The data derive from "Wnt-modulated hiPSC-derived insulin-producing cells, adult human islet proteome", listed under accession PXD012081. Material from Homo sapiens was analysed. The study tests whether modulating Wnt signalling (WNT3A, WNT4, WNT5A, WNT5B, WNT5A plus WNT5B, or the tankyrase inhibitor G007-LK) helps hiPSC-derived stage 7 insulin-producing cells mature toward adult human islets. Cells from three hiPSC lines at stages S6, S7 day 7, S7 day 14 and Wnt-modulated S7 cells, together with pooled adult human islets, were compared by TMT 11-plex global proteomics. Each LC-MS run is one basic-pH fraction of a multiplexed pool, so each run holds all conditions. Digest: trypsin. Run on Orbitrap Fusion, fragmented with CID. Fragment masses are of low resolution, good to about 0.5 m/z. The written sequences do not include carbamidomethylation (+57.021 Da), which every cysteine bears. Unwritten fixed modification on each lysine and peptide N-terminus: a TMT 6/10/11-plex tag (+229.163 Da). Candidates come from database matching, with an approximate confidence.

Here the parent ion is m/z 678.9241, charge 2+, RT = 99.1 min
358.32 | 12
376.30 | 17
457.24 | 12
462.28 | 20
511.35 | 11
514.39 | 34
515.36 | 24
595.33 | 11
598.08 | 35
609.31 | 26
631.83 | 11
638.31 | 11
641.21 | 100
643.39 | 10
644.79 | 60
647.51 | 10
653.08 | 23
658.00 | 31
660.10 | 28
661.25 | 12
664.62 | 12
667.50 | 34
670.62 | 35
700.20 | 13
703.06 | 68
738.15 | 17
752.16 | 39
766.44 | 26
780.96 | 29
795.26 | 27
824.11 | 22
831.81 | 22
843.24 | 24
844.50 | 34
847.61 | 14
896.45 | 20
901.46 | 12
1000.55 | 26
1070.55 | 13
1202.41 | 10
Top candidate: QVIASDLIIR
Confidence in the match: fairly confident
Chemical formula: C58[13C]4H110N15[15N]O17
Theoretical neutral mass: 1355.8339 Da
Error: -0.2 ppm
Matched intensity: 22%
Bond coverage: 3 of 9
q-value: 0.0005
Protein match: Low-density lipoprotein receptor-related protein 2 (LRP2, P98164)
Residues: 1634-1643
Measured neutral mass: 1355.834 Da
Residues whose order the peaks leave open: Q1-V2, I3-A4, S5-D6, L7-R10
Explained peaks: 641.21: b(4); 670.62: p-NH3 2+; 514.39: y(4); 843.24: b(6); 358.32: b(1) or y(6) 2+; 457.24: b(2)